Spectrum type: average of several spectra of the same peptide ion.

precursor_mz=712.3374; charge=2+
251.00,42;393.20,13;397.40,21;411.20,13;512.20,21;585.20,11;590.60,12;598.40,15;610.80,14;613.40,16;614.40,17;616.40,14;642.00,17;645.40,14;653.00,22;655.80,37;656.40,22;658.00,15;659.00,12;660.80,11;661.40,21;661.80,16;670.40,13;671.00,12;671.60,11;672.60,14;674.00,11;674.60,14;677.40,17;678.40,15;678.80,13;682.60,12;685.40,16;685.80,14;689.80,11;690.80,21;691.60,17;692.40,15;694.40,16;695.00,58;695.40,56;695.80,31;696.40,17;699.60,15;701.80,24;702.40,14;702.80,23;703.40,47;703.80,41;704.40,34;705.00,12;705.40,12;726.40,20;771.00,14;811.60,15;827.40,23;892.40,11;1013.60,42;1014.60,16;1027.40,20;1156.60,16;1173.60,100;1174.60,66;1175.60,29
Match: LHC[Carbamidomethyl]WTLTDYSK
P(correct): 0.99
Runners-up: none close
PTMs: carbamidomethylation on C3 | Chemical formula: C64H94N16O19S | Intensity explained: 35% | Cleavages seen: 8 of 10
What each peak is: {"b2": 251.00, "b3-H2O": 393.20, "b3": 411.20, "y4": 512.20, "y5": 613.40, "y10++": 655.80, "parent-H2O++": 703.40, "y6": 726.40, "b6": 811.60, "y7": 827.40, "y8": 1013.60, "y8 isotope": 1014.60, "b8": 1027.40, "y9": 1173.60, "y9 isotope": 1174.60}

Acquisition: The analysed material came from Danio rerio. Fragmentation technique: CID. Fragment m/z values are accurate only to about 0.5.